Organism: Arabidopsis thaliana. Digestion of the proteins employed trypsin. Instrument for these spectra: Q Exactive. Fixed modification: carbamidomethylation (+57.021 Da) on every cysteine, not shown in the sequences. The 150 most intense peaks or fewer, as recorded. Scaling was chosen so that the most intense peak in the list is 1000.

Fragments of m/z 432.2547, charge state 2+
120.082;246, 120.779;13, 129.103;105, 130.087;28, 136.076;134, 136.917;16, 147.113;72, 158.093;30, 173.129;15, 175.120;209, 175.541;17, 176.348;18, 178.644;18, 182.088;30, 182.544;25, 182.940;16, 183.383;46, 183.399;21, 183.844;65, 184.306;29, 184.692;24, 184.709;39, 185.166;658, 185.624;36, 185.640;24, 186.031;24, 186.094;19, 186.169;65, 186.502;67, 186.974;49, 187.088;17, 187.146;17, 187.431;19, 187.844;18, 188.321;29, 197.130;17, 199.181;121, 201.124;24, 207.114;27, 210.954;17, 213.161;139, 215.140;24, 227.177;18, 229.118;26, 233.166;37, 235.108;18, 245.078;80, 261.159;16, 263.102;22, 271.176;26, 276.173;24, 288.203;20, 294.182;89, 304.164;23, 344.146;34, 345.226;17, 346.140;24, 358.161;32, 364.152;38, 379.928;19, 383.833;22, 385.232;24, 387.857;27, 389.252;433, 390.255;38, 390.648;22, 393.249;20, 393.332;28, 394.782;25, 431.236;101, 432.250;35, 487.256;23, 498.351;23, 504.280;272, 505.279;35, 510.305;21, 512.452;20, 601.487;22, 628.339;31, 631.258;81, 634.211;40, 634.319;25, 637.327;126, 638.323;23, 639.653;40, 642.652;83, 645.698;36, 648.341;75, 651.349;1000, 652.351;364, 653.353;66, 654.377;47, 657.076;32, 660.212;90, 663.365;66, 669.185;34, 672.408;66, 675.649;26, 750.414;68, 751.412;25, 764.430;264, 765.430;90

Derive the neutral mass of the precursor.
862.495 Da, found by subtracting 1.00728 from the m/z and multiplying the difference by 2.

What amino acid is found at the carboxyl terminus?
Arginine (R)

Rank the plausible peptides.
1. VLFDTLR [near certain]

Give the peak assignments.
120.082 Imm-F, 158.093 y1-NH3, 175.120 y1, 185.166 a2, 187.146 int. TL-CO, 197.130 int. TL-H2O, 213.161 b2, 215.140 int. TL, 233.166 int. LF-CO, 235.108 int. FD-CO, 261.159 int. LF, 263.102 int. FD, 271.176 y2-NH3, 288.203 y2, 346.140 int. FDT-H2O, 364.152 int. FDT, 389.252 y3, 390.255 y3 iso1, 487.256 y4-NH3, 504.280 y4, 505.279 y4 iso1, 634.319 y5-NH3, 651.349 y5, 652.351 y5 iso1, 653.353 y5 iso2, 764.430 y6, 765.430 y6 iso1